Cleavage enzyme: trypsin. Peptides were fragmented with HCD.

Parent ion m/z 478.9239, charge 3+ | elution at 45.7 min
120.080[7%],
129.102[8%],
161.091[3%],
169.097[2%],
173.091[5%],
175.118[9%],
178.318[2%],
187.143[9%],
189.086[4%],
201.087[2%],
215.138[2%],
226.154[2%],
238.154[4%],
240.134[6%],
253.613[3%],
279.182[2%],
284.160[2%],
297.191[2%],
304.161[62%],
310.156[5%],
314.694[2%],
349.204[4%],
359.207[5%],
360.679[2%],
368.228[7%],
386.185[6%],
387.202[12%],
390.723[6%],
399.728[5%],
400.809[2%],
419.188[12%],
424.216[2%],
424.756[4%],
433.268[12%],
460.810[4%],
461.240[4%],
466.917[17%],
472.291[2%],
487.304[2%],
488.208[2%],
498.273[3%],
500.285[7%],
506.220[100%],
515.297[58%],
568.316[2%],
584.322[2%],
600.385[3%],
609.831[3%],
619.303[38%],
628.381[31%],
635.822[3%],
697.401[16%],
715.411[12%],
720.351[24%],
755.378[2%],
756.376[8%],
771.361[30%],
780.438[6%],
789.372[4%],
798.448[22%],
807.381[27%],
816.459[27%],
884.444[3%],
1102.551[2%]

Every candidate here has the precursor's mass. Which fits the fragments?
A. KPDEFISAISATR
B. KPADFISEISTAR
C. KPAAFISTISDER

Answer C: KPAAFISTISDER. Matches among the b and y ions: 2 for A, 3 for B and 18 for C.

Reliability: 0.99
Explained peaks:
y1	175.118
y2	304.161
y3	419.188
y4	506.220
y4++	253.613
y5	619.303
y5++	310.156
y6	720.351
y6++	360.679
y7	807.381
b2	226.154
b3	297.191
b4	368.228
b5	515.297
b6	628.381
b6++	314.694
b7	715.411
b8	816.459
y4-H2O	488.208
y7-H2O	789.372
b3-H2O	279.182
b5-NH3	498.273
b7-H2O	697.401
b7-H2O++	349.204
b8-H2O	798.448
b8-H2O++	399.728
a5	487.304
a6	600.385
internal-ST-CO	161.091
internal-PA	169.097
internal-TI-CO	187.143
internal-ST	189.086
internal-TI	215.138
internal-PAA	240.134
internal-PAAF	387.202
internal-PAAFI	500.285
imm. F	120.080